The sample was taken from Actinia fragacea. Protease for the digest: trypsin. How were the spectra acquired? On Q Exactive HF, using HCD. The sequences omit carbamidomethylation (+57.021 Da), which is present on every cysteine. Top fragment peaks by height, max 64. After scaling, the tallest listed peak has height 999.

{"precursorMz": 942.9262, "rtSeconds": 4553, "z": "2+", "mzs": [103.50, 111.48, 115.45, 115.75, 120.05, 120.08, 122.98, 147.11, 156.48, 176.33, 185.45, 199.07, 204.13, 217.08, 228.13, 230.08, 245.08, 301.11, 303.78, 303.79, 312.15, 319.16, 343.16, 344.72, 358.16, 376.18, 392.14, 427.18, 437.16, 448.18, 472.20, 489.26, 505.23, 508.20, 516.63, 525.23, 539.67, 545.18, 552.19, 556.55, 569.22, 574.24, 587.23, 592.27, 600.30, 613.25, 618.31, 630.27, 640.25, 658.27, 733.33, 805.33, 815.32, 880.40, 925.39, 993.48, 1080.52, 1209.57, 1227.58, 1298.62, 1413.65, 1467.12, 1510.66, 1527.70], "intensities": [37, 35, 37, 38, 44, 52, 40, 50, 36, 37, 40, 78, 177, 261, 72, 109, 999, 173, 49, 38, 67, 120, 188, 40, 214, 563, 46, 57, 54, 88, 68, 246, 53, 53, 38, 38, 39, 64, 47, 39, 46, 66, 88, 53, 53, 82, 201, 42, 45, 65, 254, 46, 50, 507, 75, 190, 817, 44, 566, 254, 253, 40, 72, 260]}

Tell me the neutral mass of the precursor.
It comes to 1883.838 Da, via (m/z − 1.00728) × 2.

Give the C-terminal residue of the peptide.
It is lysine (K).

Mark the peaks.
mz,ion
147.11,y(1)+ +K
204.13,y(2)+ +G
319.16,y(3)+ +D
376.18,y(4)+ +G
489.26,y(5)+ +I
618.31,y(6)+ +E
733.33,y(7)+ +D
880.40,y(8)+ +F
993.48,y(9)+ +L
1080.52,y(10)+ +S
1227.58,y(11)+ +F
1298.62,y(12)+ +A
1413.65,y(13)+ +D
1527.70,y(14)+ +N
245.08,b(2)+ +DE
358.16,b(3)+ +I
472.20,b(4)+ +N
587.23,b(5)+ +D
658.27,b(6)+ +A
805.33,b(7)+ +F
600.30,y(6)-H2O+
1209.57,y(11)-H2O+
1510.66,y(14)-NH3+
569.22,b(5)-H2O+
640.25,b(6)-H2O+
217.08,a(2)+
630.27,a(6)+
228.13,internal IN
230.08,internal ND
301.11,internal NDA
343.16,internal IND
392.14,internal FDE
448.18,internal NDAF
505.23,internal LFDE
120.08,imm F

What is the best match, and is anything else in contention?
  DEINDAFSLFDEIGDGK [99%]

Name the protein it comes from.
Myosin-2 essential light chain-like (LOC116306524, A0A6P8J4P7, Actinia tenebrosa), residues 10 to 26.

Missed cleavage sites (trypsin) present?
None were missed.